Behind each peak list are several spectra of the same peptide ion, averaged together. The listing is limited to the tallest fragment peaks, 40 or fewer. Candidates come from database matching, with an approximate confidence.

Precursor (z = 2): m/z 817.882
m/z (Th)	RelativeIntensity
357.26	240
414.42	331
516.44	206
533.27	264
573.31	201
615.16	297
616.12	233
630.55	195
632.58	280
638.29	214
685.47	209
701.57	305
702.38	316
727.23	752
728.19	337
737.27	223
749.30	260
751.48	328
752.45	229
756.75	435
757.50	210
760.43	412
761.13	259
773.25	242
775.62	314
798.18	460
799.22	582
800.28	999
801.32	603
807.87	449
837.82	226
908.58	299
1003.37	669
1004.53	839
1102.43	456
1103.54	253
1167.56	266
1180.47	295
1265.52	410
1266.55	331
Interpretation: VGNVYVFES(ph)QGSIR
Confidence in the match: moderate, 65%
Also possible: VGNVYVFESQGS(ph)IR (very weak, 25%)
Marked peaks (best match):
| m/z | ion |
|---|---|
| 357.26 | y3-H2O |
| 533.27 | b5 |
| 615.16 | b6-NH3 |
| 727.23 | y6 |
| 728.19 | y6+i |
| 1003.37 | y8 |
| 1004.53 | y9-H3PO4 |
| 1102.43 | y9 |
| 1103.54 | y9+i |
| 1167.56 | y10-H3PO4 |
| 1265.52 | y10 |
| 1266.55 | y10+i |

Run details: Sample origin: Plasmodium falciparum. Fragmented by CID. Expect fragment mass errors of up to 0.5 m/z.